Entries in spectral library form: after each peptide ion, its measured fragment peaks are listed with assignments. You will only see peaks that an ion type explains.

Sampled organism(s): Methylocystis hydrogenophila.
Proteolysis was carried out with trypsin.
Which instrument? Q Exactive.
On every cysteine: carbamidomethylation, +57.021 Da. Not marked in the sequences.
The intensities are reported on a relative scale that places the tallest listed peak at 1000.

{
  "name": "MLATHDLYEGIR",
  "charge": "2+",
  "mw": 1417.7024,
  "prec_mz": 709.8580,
  "ms2": {"104.053": [224, "Imm-M"], "110.072": [288, "Imm-H"], "136.076": [128, "Imm-Y"], "173.092": [105, "int AT"], "175.119": [420, "y1"], "201.124": [145, "int DL-CO"], "217.137": [1000, "a2"], "229.119": [101, "int DL"], "239.114": [110, "int TH"], "245.132": [626, "b2"], "253.093": [107, "int HD"], "316.170": [307, "b3"], "345.225": [252, "y3"], "474.267": [101, "y4"], "501.754": [871, "y8²⁺"], "552.279": [555, "y9²⁺"], "578.792": [171, "y10-H2O²⁺"], "587.797": [470, "y10²⁺"], "637.330": [295, "y5"], "644.340": [299, "y11²⁺"], "669.299": [139, "b6"], "700.851": [239, "parent-H2O²⁺"], "701.355": [311, "parent-H2O²⁺ 13C"], "750.414": [447, "y6"], "865.441": [942, "y7"], "1002.500": [675, "y8"], "1103.548": [503, "y9"], "1174.586": [546, "y10"]}
}
Posterior probability: 0.99

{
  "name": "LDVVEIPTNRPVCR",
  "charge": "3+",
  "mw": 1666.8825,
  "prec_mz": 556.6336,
  "ms2": {"158.092": [46, "y1-NH3"], "171.149": [119, "int VV-CO"], "175.119": [141, "y1"], "199.144": [63, "int VV"], "201.123": [218, "a2"], "229.118": [465, "b2"], "328.187": [261, "b3"], "491.748": [138, "y8-NH3²⁺"], "500.261": [479, "y8²⁺"], "531.273": [55, "y4"], "612.320": [91, "y10-H2O²⁺"], "621.325": [1000, "y10²⁺"], "670.859": [943, "y11²⁺"], "720.393": [554, "y12²⁺"], "777.906": [443, "y13²⁺"], "784.395": [98, "y6-NH3"], "982.488": [113, "y8-NH3"]}
}
Posterior probability: 0.99

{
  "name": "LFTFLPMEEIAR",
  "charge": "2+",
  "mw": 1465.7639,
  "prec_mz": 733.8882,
  "ms2": {"120.081": [197, "Imm-F"], "175.119": [59, "y1"], "221.129": [68, "int FT-CO"], "233.165": [220, "a2"], "249.123": [145, "int FT"], "261.160": [164, "b2"], "344.197": [136, "b3-H2O"], "362.207": [162, "b3"], "378.181": [57, "int FTF-H2O"], "396.193": [31, "int FTF"], "423.212": [78, "y7²⁺"], "481.282": [45, "a4"], "488.285": [33, "y4"], "491.265": [73, "b4-H2O"], "509.277": [35, "b4"], "604.350": [31, "b5-H2O"], "748.365": [32, "y6"], "845.418": [1000, "y7"], "1105.570": [126, "y9"], "1206.618": [185, "y10"]}
}
Posterior probability: 0.99